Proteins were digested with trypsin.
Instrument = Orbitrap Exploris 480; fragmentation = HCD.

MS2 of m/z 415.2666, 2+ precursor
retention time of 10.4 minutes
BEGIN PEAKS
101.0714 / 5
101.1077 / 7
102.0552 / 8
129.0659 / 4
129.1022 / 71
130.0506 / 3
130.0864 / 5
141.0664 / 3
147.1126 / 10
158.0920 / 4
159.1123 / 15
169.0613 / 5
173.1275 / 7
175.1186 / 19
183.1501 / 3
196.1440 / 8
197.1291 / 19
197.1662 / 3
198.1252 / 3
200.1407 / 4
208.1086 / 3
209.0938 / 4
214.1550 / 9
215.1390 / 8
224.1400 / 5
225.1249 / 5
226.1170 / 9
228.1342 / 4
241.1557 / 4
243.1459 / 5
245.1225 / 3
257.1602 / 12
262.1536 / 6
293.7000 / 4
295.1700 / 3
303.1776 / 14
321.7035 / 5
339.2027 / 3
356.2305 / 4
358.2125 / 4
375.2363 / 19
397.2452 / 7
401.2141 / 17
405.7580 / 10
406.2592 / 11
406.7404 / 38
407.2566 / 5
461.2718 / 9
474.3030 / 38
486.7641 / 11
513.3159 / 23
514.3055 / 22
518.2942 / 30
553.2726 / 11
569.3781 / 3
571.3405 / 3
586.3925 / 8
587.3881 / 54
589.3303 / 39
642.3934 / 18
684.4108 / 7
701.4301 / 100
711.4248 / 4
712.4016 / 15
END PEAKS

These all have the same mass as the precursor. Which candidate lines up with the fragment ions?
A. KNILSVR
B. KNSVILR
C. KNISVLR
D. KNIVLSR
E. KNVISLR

Answer: D (KNIVLSR). Ion types: b and y; matched: 6 for A, 4 for B, 6 for C, 8 for D and 5 for E.

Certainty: 99%
What each peak is:
701.43	y6
587.39	y5
474.30	y4
375.24	y3
175.12	y1
406.26	p-H2O 2+
226.12	b2-NH3
101.11	a1
684.41	y6-NH3
262.15	y2
243.15	b2
356.23	b3
358.21	y3-NH3
158.09	y1-NH3
245.12	y2-NH3
569.38	y5-H2O
339.20	b3-NH3